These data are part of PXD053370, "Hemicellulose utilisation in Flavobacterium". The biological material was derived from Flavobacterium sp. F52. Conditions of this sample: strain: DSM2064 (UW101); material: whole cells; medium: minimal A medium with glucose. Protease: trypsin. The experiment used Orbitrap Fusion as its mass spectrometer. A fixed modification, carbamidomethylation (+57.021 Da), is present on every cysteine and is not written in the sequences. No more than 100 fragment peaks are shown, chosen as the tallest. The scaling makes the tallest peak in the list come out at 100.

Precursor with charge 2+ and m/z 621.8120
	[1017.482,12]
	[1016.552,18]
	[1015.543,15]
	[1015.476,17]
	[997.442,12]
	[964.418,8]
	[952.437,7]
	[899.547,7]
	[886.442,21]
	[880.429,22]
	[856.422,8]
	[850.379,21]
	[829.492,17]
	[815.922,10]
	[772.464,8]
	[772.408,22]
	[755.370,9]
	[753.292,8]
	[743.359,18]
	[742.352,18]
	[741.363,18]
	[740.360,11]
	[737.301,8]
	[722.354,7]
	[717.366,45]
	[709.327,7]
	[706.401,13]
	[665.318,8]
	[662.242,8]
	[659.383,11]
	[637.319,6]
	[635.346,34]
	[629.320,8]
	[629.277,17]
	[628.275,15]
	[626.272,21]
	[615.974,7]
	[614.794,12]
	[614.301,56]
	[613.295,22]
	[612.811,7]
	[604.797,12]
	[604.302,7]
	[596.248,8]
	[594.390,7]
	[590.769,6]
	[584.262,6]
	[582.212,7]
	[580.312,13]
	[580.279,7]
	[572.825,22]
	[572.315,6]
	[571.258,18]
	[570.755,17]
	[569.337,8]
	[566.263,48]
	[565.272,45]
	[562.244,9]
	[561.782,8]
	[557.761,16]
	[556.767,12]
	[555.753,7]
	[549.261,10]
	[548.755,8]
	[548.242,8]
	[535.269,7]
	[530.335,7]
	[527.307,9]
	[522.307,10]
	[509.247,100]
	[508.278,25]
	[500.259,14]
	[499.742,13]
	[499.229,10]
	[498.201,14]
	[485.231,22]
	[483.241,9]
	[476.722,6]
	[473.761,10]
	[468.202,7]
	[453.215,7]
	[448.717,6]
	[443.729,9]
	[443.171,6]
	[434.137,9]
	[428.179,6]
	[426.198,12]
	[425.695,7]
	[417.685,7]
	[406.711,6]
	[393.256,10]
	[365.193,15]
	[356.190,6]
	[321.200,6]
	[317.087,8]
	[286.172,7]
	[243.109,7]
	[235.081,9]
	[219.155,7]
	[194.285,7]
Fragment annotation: 393.256 (y3 +FVK) | 635.346 (y5 +NQ) | 772.408 (y6 +H) | 886.442 (y7 +N) | 443.729 (y7++) | 1015.476 (y8 +E) | 565.272 (y9++ +N) | 850.379 (b7) | 425.695 (b7++) | 997.442 (b8 +F) | 499.229 (b8++) | 548.755 (b9++ +V) | 755.370 (y6-NH3) | 499.742 (y8-NH3++) | 556.767 (y9-NH3++) | 453.215 (b4-H2O) | 612.811 (precursor-H2O++) | 613.295 (precursor-NH3++) | 549.261 (b9++ isotope)
Proposed sequence: LNENHNQFVK
Assignment confidence: 0.99
Calculated mass: 1241.6153 Da
Backbone bonds with an ion: 8 of 9
Precursor neutral mass: 1241.609 Da
Probably co-isolated: INHYHELYR/2 at m/z 622.81, with 365.193 (b3) | 665.318 (b5) | 717.366 (y5) | 880.429 (y6) | 1017.482 (y7)